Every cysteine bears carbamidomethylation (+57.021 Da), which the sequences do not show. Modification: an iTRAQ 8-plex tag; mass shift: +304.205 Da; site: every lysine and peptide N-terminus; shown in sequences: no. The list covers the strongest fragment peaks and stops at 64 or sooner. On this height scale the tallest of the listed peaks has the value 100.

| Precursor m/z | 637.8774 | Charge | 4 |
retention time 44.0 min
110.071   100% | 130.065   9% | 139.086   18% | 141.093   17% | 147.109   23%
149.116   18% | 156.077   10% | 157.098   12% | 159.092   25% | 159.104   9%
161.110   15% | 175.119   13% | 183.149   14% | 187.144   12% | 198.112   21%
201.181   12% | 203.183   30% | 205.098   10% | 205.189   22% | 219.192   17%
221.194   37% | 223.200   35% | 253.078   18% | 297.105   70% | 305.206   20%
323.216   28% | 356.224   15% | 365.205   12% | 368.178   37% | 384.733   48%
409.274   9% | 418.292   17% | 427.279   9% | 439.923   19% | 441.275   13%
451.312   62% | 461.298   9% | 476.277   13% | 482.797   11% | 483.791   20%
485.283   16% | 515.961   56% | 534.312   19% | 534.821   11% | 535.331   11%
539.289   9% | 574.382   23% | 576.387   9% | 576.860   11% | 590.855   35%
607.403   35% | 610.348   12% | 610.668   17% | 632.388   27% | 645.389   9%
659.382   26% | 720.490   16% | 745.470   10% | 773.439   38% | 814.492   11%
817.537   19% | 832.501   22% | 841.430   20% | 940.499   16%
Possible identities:
* NKDTIHIDWPLGVK (prob. 99%)
Molecular formula: C96[13C]21H190N29[15N]3O30
Precursor mass error: -5.3 ppm
Intensity explained: 35%
Bond coverage: 9 of 13
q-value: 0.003
From protein: chitin synthase (C7M84_016262, A0A423SNI8)
Order not fixed by the main ion series: N1-D3, I7-D8, G12-V13
Matched peaks:
m/z 110.07: H immonium
m/z 159.09: W immonium
m/z 409.27: y5(2+)
m/z 439.92: b6(3+)
m/z 451.31: y1
m/z 483.79: b3(2+)
m/z 515.96: b8(3+)
m/z 534.31: b4(2+)
m/z 590.86: b5(2+)
m/z 607.40: y3
m/z 659.38: b6(2+)
m/z 720.49: y4
m/z 773.44: b8(2+)
m/z 817.54: y5

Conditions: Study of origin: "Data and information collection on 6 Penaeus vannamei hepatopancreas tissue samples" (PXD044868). The sample under study is from Penaeus vannamei. Experimental condition: material: hepatopancreas; treatment: white spot syndrome virus infection; time: 12 h post infection. The enzyme used for digestion was trypsin. The mass spectrometer used for acquisition was Q Exactive HF.